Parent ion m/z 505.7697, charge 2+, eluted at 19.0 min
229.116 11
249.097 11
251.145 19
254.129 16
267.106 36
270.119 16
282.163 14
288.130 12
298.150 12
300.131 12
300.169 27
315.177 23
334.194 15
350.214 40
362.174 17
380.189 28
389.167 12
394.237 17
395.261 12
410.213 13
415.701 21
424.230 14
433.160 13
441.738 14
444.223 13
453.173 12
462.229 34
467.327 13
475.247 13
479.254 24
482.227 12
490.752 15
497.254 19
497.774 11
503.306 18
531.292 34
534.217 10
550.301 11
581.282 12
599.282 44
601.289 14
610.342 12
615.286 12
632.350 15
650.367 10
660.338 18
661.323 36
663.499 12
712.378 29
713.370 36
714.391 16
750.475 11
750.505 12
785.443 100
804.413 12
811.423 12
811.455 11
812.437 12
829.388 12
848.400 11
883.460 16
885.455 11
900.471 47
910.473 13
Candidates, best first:
1) QAVIHEWK [near certain]
Modified residues: none
Molecular formula: C47H71N13O12
Bonds covered: 5 of 7
Observed mass: 1009.525 Da
Specificity: one end was not made by the enzyme
Order taken from the database: E6-K8
Peak assignments: y2-H2O 315.177, int(VIH) 350.214, int(IHE) 380.189, b4-H2O 394.237, y7^2 441.738, y3-H2O 444.223, y3 462.229, int(VIHE) 479.254, p-NH3^2 497.254, b5-H2O 531.292, y4-H2O 581.282, y4 599.282, b6-H2O 660.338, b6-NH3 661.323, y5 712.378, y6 811.455

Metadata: Conditions of this sample: organism: Macaca fascicularis; material: sperm. Digested with trypsin. Analysis was carried out on timsTOF Pro.